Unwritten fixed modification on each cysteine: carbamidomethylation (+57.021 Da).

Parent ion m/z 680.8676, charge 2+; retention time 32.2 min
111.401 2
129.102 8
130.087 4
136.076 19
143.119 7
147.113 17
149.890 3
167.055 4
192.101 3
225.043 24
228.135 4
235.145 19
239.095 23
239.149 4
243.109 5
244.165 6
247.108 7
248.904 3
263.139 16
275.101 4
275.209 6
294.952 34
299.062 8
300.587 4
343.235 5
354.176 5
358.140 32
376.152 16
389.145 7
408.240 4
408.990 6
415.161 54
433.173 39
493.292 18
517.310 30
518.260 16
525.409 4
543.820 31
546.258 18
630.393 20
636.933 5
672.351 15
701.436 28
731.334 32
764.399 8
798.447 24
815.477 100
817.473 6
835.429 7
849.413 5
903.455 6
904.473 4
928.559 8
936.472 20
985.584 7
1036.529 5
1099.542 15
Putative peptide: [Gln->pyro-Glu]-QYTGINAINQKK
How sure: confident
Modified residues: cyclisation to pyroglutamate on the N-terminus
Elemental formula: C60H97N17O19
Share of listed intensity explained: 68%
Bonds covered: 9 of 11
Residues the ladder does not order: Q1-Y2, N9-Q10
Peak assignments: 147.113 (y1 +K), 275.209 (y2 +K), 517.310 (y4 +NQ), 630.393 (y5 +I), 701.436 (y6 +A), 815.477 (y7 +N), 408.240 (y7^2), 928.559 (y8 +I), 985.584 (y9 +G), 493.292 (y9^2), 543.820 (y10^2 +T), 275.101 (b2 +[Gln->pyro-Glu]-QY), 376.152 (b3 +T), 433.173 (b4 +G), 546.258 (b5 +I), 731.334 (b7 +NA), 129.102 (y1-18), 130.087 (y1-17), 798.447 (y7-17), 358.140 (b3-18), 415.161 (b4-18), 247.108 (a2), 518.260 (a5), 672.351 (precursor-17^2), 228.135 (IN internal), 243.109 (NQ internal), 136.076 (imm(Y))

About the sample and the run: The origin of the sample is Homo sapiens. The peptides come from proteins digested with trypsin. Which fragmentation method? HCD.